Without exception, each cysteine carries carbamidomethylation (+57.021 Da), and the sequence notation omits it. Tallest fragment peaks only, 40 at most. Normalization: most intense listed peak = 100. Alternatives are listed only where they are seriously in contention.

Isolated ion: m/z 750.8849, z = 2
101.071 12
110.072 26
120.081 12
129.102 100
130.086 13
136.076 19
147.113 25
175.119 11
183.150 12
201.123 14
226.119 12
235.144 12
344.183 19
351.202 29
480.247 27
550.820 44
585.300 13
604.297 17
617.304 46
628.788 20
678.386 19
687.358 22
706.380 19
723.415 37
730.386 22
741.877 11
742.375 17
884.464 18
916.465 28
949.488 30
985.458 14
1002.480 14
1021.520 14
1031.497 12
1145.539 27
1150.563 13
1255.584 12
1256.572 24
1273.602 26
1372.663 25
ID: KVQNDWLHEGFK (confident)
Mods: none
Formula: C69H101N19O19
Theoretical neutral mass: 1499.7521 Da
Intensity explained: 66%
Backbone bonds with an ion: 11 of 11
From protein: Guanylate-binding protein 6 (GBP6, Q6ZN66)
Protein positions: 554-565
Peak annotations: 147.113 [y1]; 351.202 [y3]; 480.247 [y4]; 617.304 [y5]; 730.386 [y6]; 916.465 [y7]; 1031.497 [y8]; 1145.539 [y9]; 1273.602 [y10]; 1372.663 [y11]; 585.300 [b5]; 884.464 [b7]; 1021.520 [b8]; 1150.563 [b9]; 604.297 [b10 2+]; 129.102 [y1-H2O]; 130.086 [y1-NH3]; 1255.584 [y10-H2O]; 1256.572 [y10-NH3]; 628.788 [y10-NH3 2+]; 741.877 [parent-H2O 2+]; 742.375 [parent-NH3 2+]; 101.071 [imm(Q)]; 110.072 [imm(H)]; 120.081 [imm(F)]

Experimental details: Organism: Homo sapiens. Sample details: material: stimulated saliva; extract: LysC and trypsin digest; method: nano-LC C18 reversed phase, Q Exactive HF, top12 DDA HCD. Method used for fragmentation: HCD.